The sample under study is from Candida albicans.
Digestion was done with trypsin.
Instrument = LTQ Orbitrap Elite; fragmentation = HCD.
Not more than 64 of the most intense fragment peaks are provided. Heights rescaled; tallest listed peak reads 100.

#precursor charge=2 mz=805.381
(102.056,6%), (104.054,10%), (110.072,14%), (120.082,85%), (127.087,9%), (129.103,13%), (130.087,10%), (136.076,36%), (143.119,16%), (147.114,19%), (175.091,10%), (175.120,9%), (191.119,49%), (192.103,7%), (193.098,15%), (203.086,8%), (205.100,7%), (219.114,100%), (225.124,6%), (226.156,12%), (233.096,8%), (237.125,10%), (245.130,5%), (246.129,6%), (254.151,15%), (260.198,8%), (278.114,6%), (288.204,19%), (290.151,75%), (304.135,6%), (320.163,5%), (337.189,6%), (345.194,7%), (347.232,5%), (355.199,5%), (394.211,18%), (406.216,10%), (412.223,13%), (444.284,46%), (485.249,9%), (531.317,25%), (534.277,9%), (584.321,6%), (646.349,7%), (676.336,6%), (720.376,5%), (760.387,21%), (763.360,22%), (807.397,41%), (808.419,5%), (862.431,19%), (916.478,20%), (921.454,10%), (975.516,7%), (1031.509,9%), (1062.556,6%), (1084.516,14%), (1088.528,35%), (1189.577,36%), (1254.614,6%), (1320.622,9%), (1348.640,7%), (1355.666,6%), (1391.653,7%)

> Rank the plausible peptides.
FAAMTGDGVNDSPSLK 99%

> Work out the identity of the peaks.
219.114	b2
120.082	immonium F
290.151	b3
191.119	a2
444.284	y4
1189.577	y12
1088.528	y11
531.317	y5
760.387	y7
916.478	y9
147.114	y1
129.103	y1-H2O
175.091	internal AM-CO
130.087	y1-NH3
104.054	immonium M
1320.622	y13
1031.509	y10
233.096	internal MT
203.086	internal AM
260.198	y2
1391.653	y14
646.349	y6
205.100	internal MT-CO
304.135	internal AMT
347.232	y3

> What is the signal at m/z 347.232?
m/z 347.232 is labelled y3, which refers to the last 3 residues (SLK), charge 1+.